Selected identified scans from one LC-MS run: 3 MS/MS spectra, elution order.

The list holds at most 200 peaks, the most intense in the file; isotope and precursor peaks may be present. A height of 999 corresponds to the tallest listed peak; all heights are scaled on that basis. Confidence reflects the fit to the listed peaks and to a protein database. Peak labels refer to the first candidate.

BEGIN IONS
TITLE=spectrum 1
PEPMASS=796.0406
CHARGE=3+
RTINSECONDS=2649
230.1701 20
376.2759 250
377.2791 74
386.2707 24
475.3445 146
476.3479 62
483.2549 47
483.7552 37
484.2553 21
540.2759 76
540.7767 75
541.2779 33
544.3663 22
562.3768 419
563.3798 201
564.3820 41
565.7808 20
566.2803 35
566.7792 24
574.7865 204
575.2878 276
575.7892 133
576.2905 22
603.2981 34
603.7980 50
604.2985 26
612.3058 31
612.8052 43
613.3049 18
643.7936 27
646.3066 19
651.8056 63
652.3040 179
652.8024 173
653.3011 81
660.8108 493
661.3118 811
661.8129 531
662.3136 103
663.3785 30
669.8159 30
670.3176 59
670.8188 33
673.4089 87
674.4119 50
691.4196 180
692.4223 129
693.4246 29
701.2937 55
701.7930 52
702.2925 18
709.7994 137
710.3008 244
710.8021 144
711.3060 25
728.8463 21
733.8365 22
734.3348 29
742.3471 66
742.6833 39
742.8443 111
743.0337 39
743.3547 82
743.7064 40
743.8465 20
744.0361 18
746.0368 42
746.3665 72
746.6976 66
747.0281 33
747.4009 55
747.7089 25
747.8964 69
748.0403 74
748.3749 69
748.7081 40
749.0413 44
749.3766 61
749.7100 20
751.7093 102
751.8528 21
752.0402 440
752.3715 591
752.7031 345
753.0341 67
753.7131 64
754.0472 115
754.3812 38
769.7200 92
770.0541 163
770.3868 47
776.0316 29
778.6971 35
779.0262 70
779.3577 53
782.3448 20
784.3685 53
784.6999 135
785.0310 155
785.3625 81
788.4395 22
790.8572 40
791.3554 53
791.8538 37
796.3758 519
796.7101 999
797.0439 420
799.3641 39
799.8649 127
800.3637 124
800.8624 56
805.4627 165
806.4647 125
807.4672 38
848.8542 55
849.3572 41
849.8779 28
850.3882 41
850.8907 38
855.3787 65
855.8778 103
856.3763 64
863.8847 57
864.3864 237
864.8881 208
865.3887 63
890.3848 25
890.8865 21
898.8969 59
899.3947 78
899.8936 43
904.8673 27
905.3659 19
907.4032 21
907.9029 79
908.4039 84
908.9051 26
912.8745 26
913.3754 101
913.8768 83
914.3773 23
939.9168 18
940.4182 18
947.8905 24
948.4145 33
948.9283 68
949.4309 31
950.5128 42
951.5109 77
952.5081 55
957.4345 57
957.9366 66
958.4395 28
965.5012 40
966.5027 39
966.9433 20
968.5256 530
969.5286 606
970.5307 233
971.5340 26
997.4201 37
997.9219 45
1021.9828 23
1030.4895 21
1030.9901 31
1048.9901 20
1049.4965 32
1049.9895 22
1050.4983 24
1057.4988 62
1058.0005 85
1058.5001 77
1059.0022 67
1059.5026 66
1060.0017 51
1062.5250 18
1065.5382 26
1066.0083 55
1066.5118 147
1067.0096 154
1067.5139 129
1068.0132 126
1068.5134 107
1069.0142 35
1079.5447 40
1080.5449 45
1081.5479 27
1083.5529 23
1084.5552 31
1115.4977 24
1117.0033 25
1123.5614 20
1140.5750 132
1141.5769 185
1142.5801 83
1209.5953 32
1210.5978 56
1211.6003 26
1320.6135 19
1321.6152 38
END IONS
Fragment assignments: 230.17 is whole tag, 376.28 is y1, 377.28 is y1+i, 386.27 is b1, 475.34 is y2, 476.35 is y2+i, 483.25 is b6^2, 483.76 is b6^2+i, 484.26 is b6^2+2i, 540.28 is b7^2, 540.78 is b7^2+i, 541.28 is b7^2+2i, 544.37 is y3-H2O, 562.38 is y3, 563.38 is y3+i, 564.38 is y3+2i, 574.79 is b8-H3PO4^2, 575.29 is b8-H3PO4^2+i, 575.79 is b8-H3PO4^2+2i, 576.29 is b8-H3PO4^2+3i, 603.30 is b9-H3PO4^2, 603.80 is b9-H3PO4^2+i, 604.30 is b9-H3PO4^2+2i, 660.81 is b10-H3PO4^2, 663.38 is b3, 673.41 is y4-H2O, 674.41 is y4-H2O+i, 691.42 is y4, 692.42 is y4+i, 693.42 is y4+2i, 709.80 is b10^2, 742.35 is b11-H3PO4^2, 742.84 is b11-H3PO4^2+i, 747.40 is b4-NH3, 788.44 is y5-NH3, 799.36 is b12-H3PO4^2, 805.46 is y5, 806.46 is y5+i, 807.47 is y5+2i, 863.88 is b13-H3PO4^2, 907.40 is b14-H3PO4^2, 912.87 is b13^2, 950.51 is y6-H2O, 965.50 is b6, 966.50 is b6+i, 968.53 is y6, 969.53 is y6+i, 970.53 is y6+2i, 971.53 is y6+3i, 997.42 is b15-NH3^2, 997.92 is b15-NH3^2+i, 1062.53 is b7-NH3, 1065.54 is y7-H2O, 1079.54 is b7, 1080.54 is b7+i, 1081.55 is b7+2i, 1083.55 is y7, 1084.56 is y7+i, 1140.58 is y8, 1141.58 is y8+i, 1142.58 is y8+2i, 1209.60 is y9-H3PO4, 1320.61 is b10-H3PO4
Suggested sequence: [+229.1629]-RNYTSNNS[+79.9663]GDYNESVK[+229.1629]
ID confidence: high
Formula: C91[13C]8H155N26[15N]2O38P | Share of listed intensity explained: 34% | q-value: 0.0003 | Neutral mass: 2385.100 Da

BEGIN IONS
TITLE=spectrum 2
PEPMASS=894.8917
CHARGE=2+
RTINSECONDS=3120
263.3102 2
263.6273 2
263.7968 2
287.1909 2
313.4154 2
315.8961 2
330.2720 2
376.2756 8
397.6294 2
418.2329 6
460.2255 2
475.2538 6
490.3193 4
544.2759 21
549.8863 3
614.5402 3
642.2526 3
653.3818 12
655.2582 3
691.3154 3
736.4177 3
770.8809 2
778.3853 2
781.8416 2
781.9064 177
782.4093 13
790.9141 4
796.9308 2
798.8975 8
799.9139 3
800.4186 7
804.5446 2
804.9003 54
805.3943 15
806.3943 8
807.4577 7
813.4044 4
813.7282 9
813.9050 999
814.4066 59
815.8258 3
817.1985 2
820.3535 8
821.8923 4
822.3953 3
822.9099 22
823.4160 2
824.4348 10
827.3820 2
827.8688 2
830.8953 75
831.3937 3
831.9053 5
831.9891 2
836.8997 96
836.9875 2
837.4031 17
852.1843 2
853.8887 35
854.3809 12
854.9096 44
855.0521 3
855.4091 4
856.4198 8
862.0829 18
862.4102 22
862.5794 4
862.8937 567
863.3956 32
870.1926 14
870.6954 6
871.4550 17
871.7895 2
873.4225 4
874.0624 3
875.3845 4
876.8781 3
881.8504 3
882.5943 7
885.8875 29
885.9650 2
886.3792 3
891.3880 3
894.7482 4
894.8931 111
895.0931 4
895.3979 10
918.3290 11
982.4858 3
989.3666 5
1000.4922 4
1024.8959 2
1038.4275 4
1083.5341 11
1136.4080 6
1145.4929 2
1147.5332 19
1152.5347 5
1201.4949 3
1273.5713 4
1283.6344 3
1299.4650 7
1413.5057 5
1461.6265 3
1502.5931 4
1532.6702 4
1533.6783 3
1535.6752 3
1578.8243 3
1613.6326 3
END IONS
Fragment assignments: 287.19 is b1, 376.28 is y1, 418.23 is b2, 475.25 is b3, 490.32 is y2, 544.28 is b4-H3PO4, 642.25 is b4, 653.38 is y3, 691.32 is b5-H3PO4, 736.42 is y4-CH4SO, 782.41 is y4-H2O, 800.42 is y4, 807.46 is y5-CH4SO, 820.35 is b6-H3PO4, 862.89 is prec-CH4SO^2, 863.40 is prec-CH4SO^2+i, 871.46 is y5, 885.89 is prec-H2O^2, 891.39 is b7-H3PO4, 894.89 is prec^2, 895.40 is prec^2+i, 918.33 is b6, 982.49 is y6-H2O, 989.37 is b7, 1000.49 is y6, 1038.43 is b8-H3PO4, 1083.53 is y7-CH4SO, 1136.41 is b8, 1147.53 is y7, 1201.49 is b9-H3PO4, 1273.57 is y9-H3PO4, 1299.47 is b9, 1413.51 is b10, 1502.59 is y10
Suggested sequence: [+229.1629]-GMGS[+79.9663]M[+15.9949]EAM[+15.9949]YNK[+229.1629]
ID confidence: fairly high
Formula: C65[13C]8H120N15[15N]2O26PS3 | Share of listed intensity explained: 34% | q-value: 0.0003 | Neutral mass: 1787.769 Da

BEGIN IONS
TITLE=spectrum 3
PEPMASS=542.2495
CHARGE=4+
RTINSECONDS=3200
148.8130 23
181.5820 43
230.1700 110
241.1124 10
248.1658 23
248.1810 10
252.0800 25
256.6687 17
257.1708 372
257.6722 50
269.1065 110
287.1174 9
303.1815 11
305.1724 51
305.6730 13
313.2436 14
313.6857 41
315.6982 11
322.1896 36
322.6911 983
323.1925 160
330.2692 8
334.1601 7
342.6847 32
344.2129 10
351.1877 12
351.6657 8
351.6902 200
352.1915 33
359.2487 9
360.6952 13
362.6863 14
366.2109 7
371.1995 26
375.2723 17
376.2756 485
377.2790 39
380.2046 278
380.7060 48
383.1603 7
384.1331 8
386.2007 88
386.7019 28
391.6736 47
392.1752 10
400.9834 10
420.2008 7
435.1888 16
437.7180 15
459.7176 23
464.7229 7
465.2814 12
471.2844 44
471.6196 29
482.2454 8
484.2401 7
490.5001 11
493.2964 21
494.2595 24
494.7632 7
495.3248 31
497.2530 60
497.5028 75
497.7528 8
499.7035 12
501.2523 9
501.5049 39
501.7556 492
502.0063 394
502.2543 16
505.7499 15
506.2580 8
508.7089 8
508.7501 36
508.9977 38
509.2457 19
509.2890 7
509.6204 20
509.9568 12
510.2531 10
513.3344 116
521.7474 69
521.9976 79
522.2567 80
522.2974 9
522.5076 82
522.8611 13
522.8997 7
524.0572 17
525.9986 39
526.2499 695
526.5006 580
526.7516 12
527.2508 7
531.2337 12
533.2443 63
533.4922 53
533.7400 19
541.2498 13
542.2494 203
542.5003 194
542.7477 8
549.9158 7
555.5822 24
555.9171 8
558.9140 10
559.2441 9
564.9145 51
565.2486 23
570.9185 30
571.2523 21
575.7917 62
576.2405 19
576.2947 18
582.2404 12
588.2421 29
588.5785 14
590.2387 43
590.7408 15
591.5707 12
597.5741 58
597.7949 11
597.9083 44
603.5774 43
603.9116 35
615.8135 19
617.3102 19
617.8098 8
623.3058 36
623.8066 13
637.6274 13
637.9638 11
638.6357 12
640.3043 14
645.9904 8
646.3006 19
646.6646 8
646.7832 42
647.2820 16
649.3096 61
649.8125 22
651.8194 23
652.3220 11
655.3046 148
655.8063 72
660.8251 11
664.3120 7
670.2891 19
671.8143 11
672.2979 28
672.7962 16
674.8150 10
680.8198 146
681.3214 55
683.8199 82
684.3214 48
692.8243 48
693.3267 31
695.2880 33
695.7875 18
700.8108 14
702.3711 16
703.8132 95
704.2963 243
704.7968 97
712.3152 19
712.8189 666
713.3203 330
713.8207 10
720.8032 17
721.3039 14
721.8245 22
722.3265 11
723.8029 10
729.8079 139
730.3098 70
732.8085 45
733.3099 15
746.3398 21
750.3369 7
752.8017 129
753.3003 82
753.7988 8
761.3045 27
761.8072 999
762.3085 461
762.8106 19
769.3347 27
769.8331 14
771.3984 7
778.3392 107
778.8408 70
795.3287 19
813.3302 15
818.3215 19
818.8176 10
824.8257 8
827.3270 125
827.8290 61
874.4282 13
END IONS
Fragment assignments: 230.17 is whole tag, 241.11 is int MH-CO, 257.17 is y2^2, 257.67 is y2^2+i, 269.11 is int MH, 322.69 is y3^2, 323.19 is y3^2+i, 342.68 is b4-H2O^2, 344.21 is b1, 351.69 is b4^2, 352.19 is b4^2+i, 359.25 is y1-NH3, 371.20 is y4-H2O^2, 376.28 is y1, 377.28 is y1+i, 380.20 is y4^2, 380.71 is y4^2+i, 384.13 is int DMH, 386.20 is b5-H3PO4^2, 386.70 is b5-H3PO4^2+i, 435.19 is b5^2, 437.72 is y5^2, 459.72 is b6-H3PO4^2, 494.26 is y6^2, 494.76 is y6^2+i, 495.32 is y2-H2O, 499.70 is b6-H2O^2, 508.71 is b6^2, 513.33 is y2, 526.25 is prec-CH4SO^4, 526.50 is prec-CH4SO^4+i, 526.75 is prec-CH4SO^4+2i, 542.25 is prec^4, 542.50 is prec^4+i, 542.75 is prec^4+2i, 575.79 is y7^2, 576.29 is y7^2+i, 590.24 is b7^2, 590.74 is b7^2+i, 597.57 is b12^3, 597.79 is b8-H3PO4^2, 597.91 is b12^3+i, 617.31 is y8-CH4SO^2, 617.81 is y8-CH4SO^2+i, 640.30 is y8-H2O^2, 646.78 is b8^2, 647.28 is b8^2+i, 649.31 is y8^2, 649.81 is y8^2+i, 655.30 is b9-H3PO4^2, 655.81 is b9-H3PO4^2+i, 683.82 is y9-H3PO4^2, 684.32 is y9-H3PO4^2+i, 695.29 is b9-H2O^2, 695.79 is b9-H2O^2+i, 700.81 is y9-CH4SO^2, 702.37 is b4, 704.30 is b9^2, 704.80 is b9^2+i, 712.82 is b10-H3PO4^2, 713.32 is b10-H3PO4^2+i, 713.82 is b10-H3PO4^2+2i, 723.80 is y9-H2O^2, 732.81 is y9^2, 733.31 is y9^2+i, 752.80 is b10-H2O^2, 753.30 is b10-H2O^2+i, 753.80 is b10-H2O^2+2i, 761.81 is b10^2, 762.31 is b10^2+i, 762.81 is b10^2+2i, 771.40 is b5-H3PO4, 778.34 is b11-H3PO4^2, 778.84 is b11-H3PO4^2+i, 818.32 is b11-H2O^2, 818.82 is b11-H2O^2+i, 824.83 is y11-H2O^2, 827.33 is b11^2, 827.83 is b11^2+i, 874.43 is y5
Suggested sequence: [+229.1629]-NRSDS[+79.9663]M[+15.9949]YLDDMHK[+229.1629]
ID confidence: fairly high
Formula: C81[13C]8H143N22[15N]2O32PS2 | Share of listed intensity explained: 71% | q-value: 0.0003 | Neutral mass: 2164.969 Da

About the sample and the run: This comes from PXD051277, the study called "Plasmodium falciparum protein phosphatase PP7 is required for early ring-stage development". The sample is from Plasmodium falciparum 3D7. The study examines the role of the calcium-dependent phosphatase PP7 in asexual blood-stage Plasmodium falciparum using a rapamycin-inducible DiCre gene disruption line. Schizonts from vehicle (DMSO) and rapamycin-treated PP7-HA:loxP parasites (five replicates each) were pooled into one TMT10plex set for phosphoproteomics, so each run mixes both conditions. Sample details: strain: 3D7 DiCre PP7-HA:loxP; material: schizonts (saponin-lysed parasite pellet); medium: RPMI 1640 with Albumax II in human erythrocytes; extract: SMOAC phosphopeptide enrichment, basic reversed-phase fractionation; tmt channels: vehicle (DMSO) vs rapamycin-induced PP7 disruption, 5 each; fraction: fraction 4. Enzyme: trypsin. Note that the data were acquired on Orbitrap Eclipse with CID fragmentation.